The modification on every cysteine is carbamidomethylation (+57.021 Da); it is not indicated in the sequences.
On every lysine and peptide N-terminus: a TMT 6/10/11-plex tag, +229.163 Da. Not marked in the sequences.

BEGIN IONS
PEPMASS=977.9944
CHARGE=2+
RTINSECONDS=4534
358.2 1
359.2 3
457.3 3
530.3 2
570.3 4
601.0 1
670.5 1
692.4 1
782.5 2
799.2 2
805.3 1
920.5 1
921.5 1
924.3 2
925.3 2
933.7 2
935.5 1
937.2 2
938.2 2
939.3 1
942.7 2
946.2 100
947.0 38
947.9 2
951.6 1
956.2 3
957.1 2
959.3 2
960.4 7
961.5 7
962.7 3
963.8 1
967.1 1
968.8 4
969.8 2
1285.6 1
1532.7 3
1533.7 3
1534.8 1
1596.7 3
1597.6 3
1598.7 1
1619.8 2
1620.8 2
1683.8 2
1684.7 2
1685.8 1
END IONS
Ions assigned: prec-H2O^2+ 968.8, y(13) 1596.7, b(1) 359.2, y(13) iso1 1597.6, y(7) 938.2, y(13)^2+ 799.2, b(12) 1683.8, b(12) iso1 1684.7, y(7) iso1 939.3
Candidate sequences:
#1 EPTLSM[+15.9949]ICTIYEPR (confidence 90%)
Mods: oxidation on M6 | Chemical formula: C82[13C]4H140N19[15N]O27S2 | Precursor mass error: -0.0 ppm | Matched intensity: 9% | Bonds covered: 3 of 13 | Residues whose order the peaks leave open: P2-I7, C8-E12, P13-R14

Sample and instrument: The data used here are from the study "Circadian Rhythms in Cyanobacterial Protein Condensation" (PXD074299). Taxonomy: Synechococcus elongatus PCC 7942 = FACHB-805. Experimental condition: strain: PCC 7942; time: dawn; extract: soluble supernatant fraction. The proteins were cleaved with trypsin. Instrument: Orbitrap Fusion Lumos (fragmentation by CID). Fragments were measured at unit resolution, so match them within 0.5 m/z.